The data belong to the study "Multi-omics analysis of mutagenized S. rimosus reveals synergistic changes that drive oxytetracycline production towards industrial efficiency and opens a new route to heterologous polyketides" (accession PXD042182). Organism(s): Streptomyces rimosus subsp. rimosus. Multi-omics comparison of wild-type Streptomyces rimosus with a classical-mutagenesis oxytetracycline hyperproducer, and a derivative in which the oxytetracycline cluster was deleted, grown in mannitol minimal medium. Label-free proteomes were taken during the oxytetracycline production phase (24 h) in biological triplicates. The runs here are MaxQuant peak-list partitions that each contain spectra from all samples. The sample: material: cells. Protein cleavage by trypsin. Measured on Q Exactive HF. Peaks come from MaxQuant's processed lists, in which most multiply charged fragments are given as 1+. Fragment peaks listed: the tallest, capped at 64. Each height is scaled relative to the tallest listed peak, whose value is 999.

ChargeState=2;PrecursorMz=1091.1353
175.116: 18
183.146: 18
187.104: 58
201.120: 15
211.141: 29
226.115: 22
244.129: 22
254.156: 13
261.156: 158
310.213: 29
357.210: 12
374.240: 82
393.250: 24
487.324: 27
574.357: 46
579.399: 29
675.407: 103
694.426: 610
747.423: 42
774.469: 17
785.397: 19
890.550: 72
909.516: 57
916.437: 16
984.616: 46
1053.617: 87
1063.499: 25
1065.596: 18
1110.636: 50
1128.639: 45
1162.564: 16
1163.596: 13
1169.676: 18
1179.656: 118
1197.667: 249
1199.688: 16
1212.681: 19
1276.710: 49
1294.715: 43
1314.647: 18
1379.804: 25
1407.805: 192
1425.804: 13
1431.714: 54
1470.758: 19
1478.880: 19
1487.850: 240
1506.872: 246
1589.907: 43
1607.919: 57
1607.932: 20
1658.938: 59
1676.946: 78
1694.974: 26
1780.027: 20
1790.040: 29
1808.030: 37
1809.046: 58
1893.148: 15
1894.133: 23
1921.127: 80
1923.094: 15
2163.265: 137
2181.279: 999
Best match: RPVIIDPVYGSPLVTSLINK (secure, 99%)
Formula: C101H169N25O28
Monoisotopic mass: 2180.2569 Da
Error: -0.4 ppm
Explained intensity: 81%
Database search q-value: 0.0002
Protein: Small ribosomal subunit protein uS7 (rpsG, A0ABY3Z3I8)
Protein positions: 10-29
Organism: Streptomyces rimosus
Order not shown by the fragments: R1-I5, P7-V8, N19-K20
Explained peaks:
- 244.129: y2-NH3
- 261.156: y2
- 310.213: int PVI
- 357.210: y3-NH3
- 374.240: y3
- 487.324: y4
- 574.357: y5
- 579.399: b5
- 675.407: y6
- 694.426: b6
- 774.469: y7
- 890.550: b8
- 984.616: y9
- 1053.617: b9
- 1110.636: b10
- 1169.676: a11
- 1179.656: b11-H2O
- 1197.667: b11
- 1276.710: b12-H2O
- 1294.715: b12
- 1379.804: a13
- 1407.805: b13
- 1478.880: a14
- 1487.850: y14
- 1506.872: b14
- 1589.907: b15-H2O
- 1607.919: b15
- 1676.946: b16-H2O
- 1790.040: b17-H2O
- 1808.030: b17
- 1809.046: b17 13C
- 1921.127: b18
- 2181.279: prec